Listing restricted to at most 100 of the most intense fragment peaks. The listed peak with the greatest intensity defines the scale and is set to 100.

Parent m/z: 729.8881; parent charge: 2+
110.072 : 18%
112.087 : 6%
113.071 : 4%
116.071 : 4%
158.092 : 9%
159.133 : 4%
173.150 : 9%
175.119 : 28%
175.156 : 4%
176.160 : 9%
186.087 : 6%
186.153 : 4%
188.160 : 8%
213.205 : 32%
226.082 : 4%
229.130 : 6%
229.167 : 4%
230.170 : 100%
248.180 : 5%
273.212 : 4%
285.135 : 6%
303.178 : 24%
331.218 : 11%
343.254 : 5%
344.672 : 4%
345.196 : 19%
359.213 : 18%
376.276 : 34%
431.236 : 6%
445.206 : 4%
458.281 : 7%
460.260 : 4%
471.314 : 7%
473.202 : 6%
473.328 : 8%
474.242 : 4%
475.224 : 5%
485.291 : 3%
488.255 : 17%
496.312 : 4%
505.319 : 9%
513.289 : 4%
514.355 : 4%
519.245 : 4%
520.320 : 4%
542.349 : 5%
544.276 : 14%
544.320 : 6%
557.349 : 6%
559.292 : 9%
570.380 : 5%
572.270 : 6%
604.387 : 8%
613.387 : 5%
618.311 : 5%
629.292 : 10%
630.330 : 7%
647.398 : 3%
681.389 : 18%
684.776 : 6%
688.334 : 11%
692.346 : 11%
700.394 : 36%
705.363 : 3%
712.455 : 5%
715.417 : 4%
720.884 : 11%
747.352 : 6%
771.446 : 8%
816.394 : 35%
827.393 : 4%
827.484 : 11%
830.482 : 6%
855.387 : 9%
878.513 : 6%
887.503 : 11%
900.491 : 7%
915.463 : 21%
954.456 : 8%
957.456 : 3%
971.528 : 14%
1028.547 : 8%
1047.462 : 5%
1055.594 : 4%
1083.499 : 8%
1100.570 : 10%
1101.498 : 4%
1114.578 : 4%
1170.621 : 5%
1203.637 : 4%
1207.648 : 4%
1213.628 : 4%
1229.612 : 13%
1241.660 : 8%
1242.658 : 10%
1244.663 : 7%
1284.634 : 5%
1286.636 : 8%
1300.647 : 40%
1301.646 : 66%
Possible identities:
* [+229.1629]-EEAEQVLGQAR (99%)
Chemical formula: C58[13C]4H104N17[15N]O22
Precursor error: -4.2 ppm
Share of listed intensity explained: 34%
Neutral mass: 1457.762 Da
Order not shown by the fragments: G8-Q9
Matched peaks: intact tag at 230.17, b5 at 816.39, y1 at 175.12, b6 at 915.46, b1 at 359.21, b2 at 488.26, y9 at 971.53, p-H2O(2+) at 720.88, b4 at 688.33, a1 at 331.22, y10 at 1100.57, y1-NH3 at 158.09, b3 at 559.29, y7 at 771.45, b7 at 1028.55, y8 at 900.49, y4 at 431.24, y5 at 544.32, y2-NH3 at 229.13, imm(R-NH3) at 112.09, b9 at 1213.63, a2 at 460.26

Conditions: In terms of species, the sample is from Equus caballus. Peptides were produced with trypsin as the protease. Analysis was carried out on Q Exactive HF.